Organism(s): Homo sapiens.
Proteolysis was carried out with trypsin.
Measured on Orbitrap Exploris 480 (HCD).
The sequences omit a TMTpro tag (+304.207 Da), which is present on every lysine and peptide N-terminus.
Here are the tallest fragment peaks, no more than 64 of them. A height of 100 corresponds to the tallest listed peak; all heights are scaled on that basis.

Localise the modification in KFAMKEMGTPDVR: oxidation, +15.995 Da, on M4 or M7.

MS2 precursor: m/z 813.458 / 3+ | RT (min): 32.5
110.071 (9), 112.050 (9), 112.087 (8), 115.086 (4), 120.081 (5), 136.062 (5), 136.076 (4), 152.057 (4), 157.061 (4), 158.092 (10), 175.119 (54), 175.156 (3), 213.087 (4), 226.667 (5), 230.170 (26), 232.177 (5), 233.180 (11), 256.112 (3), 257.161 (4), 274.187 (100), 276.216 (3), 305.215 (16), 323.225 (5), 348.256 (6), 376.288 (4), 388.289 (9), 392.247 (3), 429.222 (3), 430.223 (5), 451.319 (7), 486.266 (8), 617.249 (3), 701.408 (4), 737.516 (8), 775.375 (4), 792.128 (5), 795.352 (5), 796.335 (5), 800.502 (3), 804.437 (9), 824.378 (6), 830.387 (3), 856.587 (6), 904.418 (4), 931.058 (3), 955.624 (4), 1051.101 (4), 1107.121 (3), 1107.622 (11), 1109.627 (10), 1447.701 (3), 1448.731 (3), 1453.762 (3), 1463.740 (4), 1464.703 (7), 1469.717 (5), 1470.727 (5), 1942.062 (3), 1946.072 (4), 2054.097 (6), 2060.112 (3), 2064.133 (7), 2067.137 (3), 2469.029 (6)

The modification sits at M4, so the peptide is KFAM(+15.99)KEMGTPDVR. The evidence from y7 at 775.375 and y8 at 904.418 fits M4 and not M7.

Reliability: 99%
Labelled peaks: imm(R-NH3) = 112.087, imm(F) = 120.081, y1-NH3 = 158.092, y1 = 175.119, internal-PD = 213.087, y2-NH3 = 257.161, y2 = 274.187, intact tag = 305.215, y4 = 486.266, b1 = 737.516, y7 = 775.375, parent-CH4SO+++ = 792.128, a2 = 856.587, y8 = 904.418, b3 = 955.624